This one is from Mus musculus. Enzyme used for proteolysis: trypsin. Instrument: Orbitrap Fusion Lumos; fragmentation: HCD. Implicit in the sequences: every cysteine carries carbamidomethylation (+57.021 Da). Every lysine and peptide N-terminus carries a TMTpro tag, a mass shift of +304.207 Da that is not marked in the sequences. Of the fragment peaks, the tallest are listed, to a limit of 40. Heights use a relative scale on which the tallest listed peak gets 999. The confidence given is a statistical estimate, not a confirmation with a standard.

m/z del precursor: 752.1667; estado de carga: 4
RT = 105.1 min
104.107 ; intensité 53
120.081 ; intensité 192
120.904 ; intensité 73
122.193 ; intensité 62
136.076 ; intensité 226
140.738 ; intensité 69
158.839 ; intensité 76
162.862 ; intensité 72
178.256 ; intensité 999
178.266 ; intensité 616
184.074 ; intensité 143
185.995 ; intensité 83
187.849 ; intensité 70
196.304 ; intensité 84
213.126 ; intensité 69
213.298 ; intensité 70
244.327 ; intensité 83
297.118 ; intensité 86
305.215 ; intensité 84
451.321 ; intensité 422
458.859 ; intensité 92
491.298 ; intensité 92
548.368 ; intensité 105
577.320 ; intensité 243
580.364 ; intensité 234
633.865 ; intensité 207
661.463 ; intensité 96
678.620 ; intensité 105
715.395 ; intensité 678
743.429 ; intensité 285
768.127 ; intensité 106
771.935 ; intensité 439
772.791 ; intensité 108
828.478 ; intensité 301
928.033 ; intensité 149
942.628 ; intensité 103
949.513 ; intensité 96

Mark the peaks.
451.321 (y1+ +K), 580.364 (y2+ +E), 743.429 (y3+ +Y), 491.298 (b3++ +EKD), 577.320 (b5++ +GD), 633.865 (b6++ +L), 715.395 (b7++ +Y), 771.935 (b8++ +I), 828.478 (b9++ +L), 928.033 (b11++ +AQ), 120.081 (imm(F)), 136.076 (imm(Y)), 305.215 (tag ion)

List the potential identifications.
EKDGDLYILAQNFFYEK 0.99

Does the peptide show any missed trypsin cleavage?
Yes: after K2 (1 in all).